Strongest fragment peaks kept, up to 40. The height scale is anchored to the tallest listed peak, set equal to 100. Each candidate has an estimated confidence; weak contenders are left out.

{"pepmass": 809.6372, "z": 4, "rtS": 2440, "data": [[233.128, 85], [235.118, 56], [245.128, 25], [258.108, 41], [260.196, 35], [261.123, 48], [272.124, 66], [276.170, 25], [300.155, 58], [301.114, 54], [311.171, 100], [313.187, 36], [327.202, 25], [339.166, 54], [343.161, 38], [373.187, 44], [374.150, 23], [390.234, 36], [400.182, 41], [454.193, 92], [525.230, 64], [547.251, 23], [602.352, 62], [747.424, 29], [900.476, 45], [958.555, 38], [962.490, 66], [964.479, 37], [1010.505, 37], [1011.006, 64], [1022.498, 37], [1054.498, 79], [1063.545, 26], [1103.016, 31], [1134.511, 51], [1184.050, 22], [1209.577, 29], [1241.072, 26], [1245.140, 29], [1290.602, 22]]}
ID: EAGVDAIVNVC[+57.0215]PFC[+57.0215]HLQFDVGQM[+15.9949]EIKDK
Match probability: 0.90
Modified residues: carbamidomethylation on C11, carbamidomethylation on C14 and oxidation on M23
Matched intensity: 51%
Cleavages seen: 9 of 27
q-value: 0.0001
From protein: H(2):CoB-CoM heterodisulfide,ferredoxin reductase subunit B (hdrB, O27907)
Position in protein: 221-248
Organism: Methanothermobacter thermautotrophicus
Observed mass: 3234.520 Da
Stretches of unproven order: E1-G3, V4-I7, P12-D19, G21-I25, K26-K28
Marked peaks: 454.19 b5-H2O+; 1054.50 y17++; 272.12 int. GVD; 525.23 b6-H2O+; 300.16 int. DAI; 339.17 b4-H2O+; 1134.51 y18++; 900.48 y8-CH4SO+; 258.11 b3+; 400.18 int. DVGQ; 343.16 int. AGVD; 964.48 y8+; 1022.50 y17-CH4SO++; 390.23 y3+; 313.19 int. VNV; 1241.07 y20++; 1063.55 y9+; 327.20 int. IVN; 374.15 int. NVC[+57.0215]; 1290.60 y21++; 1184.05 y19++

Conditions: The sample: organism: SEM1b microbial consortium (Ruminiclostridium thermocellum, Coprothermobacter proteolyticus, Methanothermobacter thermautotrophicus and others); material: cells from culture; medium: spruce cellulose medium; time: 13 h. The digestion used trypsin. Spectra were recorded on Q Exactive using HCD fragmentation.